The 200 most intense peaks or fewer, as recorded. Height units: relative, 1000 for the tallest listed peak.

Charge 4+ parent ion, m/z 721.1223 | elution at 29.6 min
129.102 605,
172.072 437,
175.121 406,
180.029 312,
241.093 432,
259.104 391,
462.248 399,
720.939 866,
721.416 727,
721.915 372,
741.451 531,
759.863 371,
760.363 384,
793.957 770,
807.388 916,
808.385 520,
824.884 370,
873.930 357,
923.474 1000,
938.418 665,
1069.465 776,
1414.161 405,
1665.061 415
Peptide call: ARPWQINGIVVETDDCTNQPVKIER
Est. probability: 0.60
Precursor neutral mass: 2880.460 Da
Annotated peaks: b8 923.47, y6 741.45, y1 175.12, b8^2 462.25, y13^2 M+1 760.36, y13^2 759.86, y15^2 873.93

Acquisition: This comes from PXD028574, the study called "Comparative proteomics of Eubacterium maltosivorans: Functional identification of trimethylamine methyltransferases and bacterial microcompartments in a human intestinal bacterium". Sample from Eubacterium maltosivorans. Experimental condition: material: cells; medium: basal medium with 2.5 g/L peptone and 2.5 g/L yeast extract; time: late exponential phase. Peptides were generated by digestion with trypsin. The instrument was Orbitrap Exploris 480, and the fragmentation method was HCD.